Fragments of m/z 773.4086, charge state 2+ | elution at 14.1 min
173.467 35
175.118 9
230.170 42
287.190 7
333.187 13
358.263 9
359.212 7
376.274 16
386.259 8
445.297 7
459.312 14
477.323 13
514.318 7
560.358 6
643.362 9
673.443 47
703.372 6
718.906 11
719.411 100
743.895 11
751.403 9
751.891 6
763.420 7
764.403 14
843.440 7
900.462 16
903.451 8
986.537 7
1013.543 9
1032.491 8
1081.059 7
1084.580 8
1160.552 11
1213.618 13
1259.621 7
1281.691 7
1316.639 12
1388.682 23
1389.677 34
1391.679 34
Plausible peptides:
- [TMT6plex]-GVQEEAGLAETGR, 99%
Explained intensity: 34%
Protein match: ATP synthase subunit alpha (CTHT_0073120, G0SHR7)
Position in protein: 59-71
Taxon: Chaetomium thermophilum
Measured neutral mass: 1544.803 Da
Matched peaks:
173.467 35 ?
175.118 9 y1
230.170 42 intact tag
287.190 7 b1
333.187 13 y3
358.263 9 a2
359.212 7 ?
376.274 16 ?
386.259 8 b2
445.297 7 ?
459.312 14 ?
477.323 13 ?
514.318 7 b3
560.358 6 ?
643.362 9 b4
673.443 47 ?
703.372 6 y7
718.906 11 ?
719.411 100 ?
743.895 11 ?
751.403 9 ?
751.891 6 ?
763.420 7 ?
764.403 14 p-H2O++
843.440 7 b6
900.462 16 b7
903.451 8 y9
986.537 7 ?
1013.543 9 b8
1032.491 8 y10
1081.059 7 ?
1084.580 8 b9
1160.552 11 y11
1213.618 13 b10
1259.621 7 y12
1281.691 7 ?
1316.639 12 ?
1388.682 23 ?
1389.677 34 ?
1391.679 34 ?

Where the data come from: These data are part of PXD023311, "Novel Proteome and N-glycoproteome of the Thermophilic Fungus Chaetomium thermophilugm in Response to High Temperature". The sample was taken from Thermochaetoides thermophila. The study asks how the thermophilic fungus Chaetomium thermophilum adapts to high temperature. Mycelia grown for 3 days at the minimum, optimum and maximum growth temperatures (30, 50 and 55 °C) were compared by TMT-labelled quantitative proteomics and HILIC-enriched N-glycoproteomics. Peptides were generated by digestion with trypsin. The instrument in this experiment was Q Exactive Plus; ions were fragmented by HCD.